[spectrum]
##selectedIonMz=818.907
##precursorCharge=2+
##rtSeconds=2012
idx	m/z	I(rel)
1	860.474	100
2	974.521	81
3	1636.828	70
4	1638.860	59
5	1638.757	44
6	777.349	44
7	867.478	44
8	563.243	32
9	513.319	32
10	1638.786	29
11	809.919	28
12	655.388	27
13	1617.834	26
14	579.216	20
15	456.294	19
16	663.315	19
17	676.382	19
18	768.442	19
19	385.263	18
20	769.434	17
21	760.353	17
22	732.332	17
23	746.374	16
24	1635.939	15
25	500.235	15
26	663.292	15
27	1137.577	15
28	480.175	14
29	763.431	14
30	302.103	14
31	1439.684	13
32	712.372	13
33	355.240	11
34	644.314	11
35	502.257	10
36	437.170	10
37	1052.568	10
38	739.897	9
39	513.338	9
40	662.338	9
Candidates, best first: {"VVDEGYNPSYGARPL": "99%"}
Modified residues: none
Chemical formula: C73H109N19O24
Calculated monoisotopic mass: 1635.7893 Da
Explained intensity: 45%
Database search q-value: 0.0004
Neutral mass: 1635.799 Da
Explained peaks:
y3	385.263
y4	456.294
y5	513.319
y6	676.382
y7	763.431
y8	860.474
y9	974.521
y10	1137.577
y12++	662.338
b5	500.235
b6	663.292
b7	777.349
y7-NH3	746.374
y14-H2O++	760.353
precursor-H2O++	809.919
internal-DEG	302.103

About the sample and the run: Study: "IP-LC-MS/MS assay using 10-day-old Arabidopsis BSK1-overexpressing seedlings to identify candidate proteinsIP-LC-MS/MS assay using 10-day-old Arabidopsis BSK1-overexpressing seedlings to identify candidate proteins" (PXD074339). The sample material stems from Arabidopsis thaliana. Cleavage enzyme: trypsin. Precursors were fragmented using CID; instrument: timsTOF Pro.